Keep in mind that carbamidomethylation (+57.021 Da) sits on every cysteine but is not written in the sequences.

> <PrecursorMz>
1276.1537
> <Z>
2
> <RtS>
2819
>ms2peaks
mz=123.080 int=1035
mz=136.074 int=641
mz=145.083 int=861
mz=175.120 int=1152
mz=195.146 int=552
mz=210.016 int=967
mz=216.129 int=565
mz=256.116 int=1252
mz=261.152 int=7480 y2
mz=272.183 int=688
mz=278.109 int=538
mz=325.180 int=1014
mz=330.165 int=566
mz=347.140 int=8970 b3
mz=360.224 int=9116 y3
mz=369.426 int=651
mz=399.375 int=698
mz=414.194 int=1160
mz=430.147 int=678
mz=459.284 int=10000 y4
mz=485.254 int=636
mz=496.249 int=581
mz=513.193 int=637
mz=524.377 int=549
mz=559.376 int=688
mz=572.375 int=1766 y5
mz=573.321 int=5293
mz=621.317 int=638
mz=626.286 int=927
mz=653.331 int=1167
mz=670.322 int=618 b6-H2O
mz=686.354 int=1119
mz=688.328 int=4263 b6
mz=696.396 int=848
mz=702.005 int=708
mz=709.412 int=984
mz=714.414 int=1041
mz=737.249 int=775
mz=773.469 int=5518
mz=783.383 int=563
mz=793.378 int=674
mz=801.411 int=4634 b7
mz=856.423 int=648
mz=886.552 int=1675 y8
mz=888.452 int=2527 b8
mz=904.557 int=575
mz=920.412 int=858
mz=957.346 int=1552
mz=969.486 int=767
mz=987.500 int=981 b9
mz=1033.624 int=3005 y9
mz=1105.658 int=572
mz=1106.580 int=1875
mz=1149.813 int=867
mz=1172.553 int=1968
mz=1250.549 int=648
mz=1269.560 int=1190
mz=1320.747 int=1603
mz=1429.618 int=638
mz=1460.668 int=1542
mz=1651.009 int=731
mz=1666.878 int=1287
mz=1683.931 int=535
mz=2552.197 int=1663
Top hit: M[Oxidation]AQLLDLSVDESEAFLSNLVVNK
Match probability: 0.99
Could also be: none found
Modifications: oxidation on M1; Monoisotopic mass: 2550.2887 Da; Precursor mass error: +1.6 ppm; Intensity explained: 50%; Cleavages seen: 11 of 22; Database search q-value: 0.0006; From protein: 26S proteasome non-ATPase regulatory subunit 12 (PSMD12, O00232); Taxon: Homo sapiens; Measured neutral mass: 2550.293 Da

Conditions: The sample comes from Homo sapiens. FLAG immunoprecipitation; SDS-PAGE with SYPRO Ruby staining; whole lanes cut into gel pieces; in-gel trypsin digestion; nanoAcquity UPLC with BEH130 C18 column, 60 min gradient; LTQ Orbitrap XL DDA with CID top 6; some samples TiO2 phosphopeptide enrichment. Experimental condition: strain: HEK293; material: cells; genotype: overexpression of FLAG-ANKRD55 isoform 001; extract: total protein extract, FLAG immunoprecipitate; method: nanoLC-MS/MS, LTQ Orbitrap XL, DDA CID. The proteins underwent trypsin digestion. Fragmentation type: CID.